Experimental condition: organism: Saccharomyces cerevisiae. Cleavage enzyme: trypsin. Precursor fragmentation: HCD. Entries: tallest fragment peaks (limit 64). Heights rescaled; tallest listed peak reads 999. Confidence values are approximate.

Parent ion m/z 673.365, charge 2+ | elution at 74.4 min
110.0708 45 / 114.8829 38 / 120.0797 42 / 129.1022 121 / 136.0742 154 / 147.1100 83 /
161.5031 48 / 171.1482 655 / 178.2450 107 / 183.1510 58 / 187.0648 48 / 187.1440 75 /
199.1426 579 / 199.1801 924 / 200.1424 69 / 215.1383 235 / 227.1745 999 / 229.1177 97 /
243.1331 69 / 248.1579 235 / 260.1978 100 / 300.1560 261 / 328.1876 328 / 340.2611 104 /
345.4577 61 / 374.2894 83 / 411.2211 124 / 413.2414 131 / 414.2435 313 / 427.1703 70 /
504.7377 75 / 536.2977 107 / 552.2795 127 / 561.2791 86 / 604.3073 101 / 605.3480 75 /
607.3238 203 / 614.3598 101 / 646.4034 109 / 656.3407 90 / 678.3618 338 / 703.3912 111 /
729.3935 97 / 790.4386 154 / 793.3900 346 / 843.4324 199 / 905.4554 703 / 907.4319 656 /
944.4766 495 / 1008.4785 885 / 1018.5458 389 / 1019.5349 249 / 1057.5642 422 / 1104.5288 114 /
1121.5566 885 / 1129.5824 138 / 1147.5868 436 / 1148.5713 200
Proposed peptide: VVELN[Deamidated]SVNEITK [firm, 98%]
Elemental formula: C58H100N14O22
Monoisotopic mass: 1344.7137 Da
Explained intensity: 28%
Backbone bonds with an ion: 7 of 11
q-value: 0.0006
Precursor neutral mass: 1344.715 Da
Order not fixed by the main ion series: V7-I10
Annotated peaks: 129.1022 y1-H2O, 147.1100 y1, 171.1482 a2, 199.1426 b2, 248.1579 y2, 328.1876 b3, 703.3912 y6, 790.4386 y7, 905.4554 y8, 1018.5458 y9, 1129.5824 y10-H2O, 1147.5868 y10